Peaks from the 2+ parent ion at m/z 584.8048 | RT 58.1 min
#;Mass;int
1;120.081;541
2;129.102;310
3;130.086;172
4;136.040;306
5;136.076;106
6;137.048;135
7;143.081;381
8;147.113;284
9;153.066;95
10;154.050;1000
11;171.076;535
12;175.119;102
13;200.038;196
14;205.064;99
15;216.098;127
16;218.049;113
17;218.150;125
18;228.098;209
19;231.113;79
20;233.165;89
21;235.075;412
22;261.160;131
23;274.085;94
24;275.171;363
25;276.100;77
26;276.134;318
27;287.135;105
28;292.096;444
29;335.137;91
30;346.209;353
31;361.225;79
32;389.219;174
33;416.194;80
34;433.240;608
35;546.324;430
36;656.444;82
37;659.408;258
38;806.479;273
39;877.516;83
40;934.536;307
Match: SM[+15.9949]GAFLLSAGAK (high)
Mods: oxidation on M2
Mass error: -0.6 ppm
Explained intensity: 71%
Bond coverage: 10 of 11
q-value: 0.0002
Protein's organism: Proteus mirabilis
Measured neutral mass: 1167.595 Da
Peptide ends: one end was not made by the enzyme
Assigned peaks: Imm-F 120.08 | y1-H2O 129.10 | y1-NH3 130.09 | y1 147.11 | b2-CH4SO 171.08 | internal M[+15.9949]G 205.06 | internal SAG 216.10 | y2 218.15 | b3-CH4SO 228.10 | internal FL-CO 233.17 | b2 235.08 | internal FL 261.16 | b3-H2O 274.09 | y3 275.17 | internal M[+15.9949]GA 276.10 | internal GAF 276.13 | internal SAGA 287.14 | b3 292.10 | y4 346.21 | internal GAFL 389.22 | y5 433.24 | y6 546.32 | y7 659.41 | y8 806.48 | y9 877.52 | y10 934.54

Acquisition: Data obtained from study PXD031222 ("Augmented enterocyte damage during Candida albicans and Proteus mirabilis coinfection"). Species listed for the study: Candida albicans and Proteus mirabilis HI4320. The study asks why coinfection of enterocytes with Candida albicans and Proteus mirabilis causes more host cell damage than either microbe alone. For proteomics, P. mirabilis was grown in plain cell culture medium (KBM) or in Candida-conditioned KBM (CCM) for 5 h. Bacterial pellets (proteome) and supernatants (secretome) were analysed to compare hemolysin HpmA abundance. The sample: strain: HI4320; medium: KBM cell culture medium; treatment: none (unconditioned medium); time: 5 h. The digesting enzyme was trypsin. The spectra were recorded on Q Exactive HF.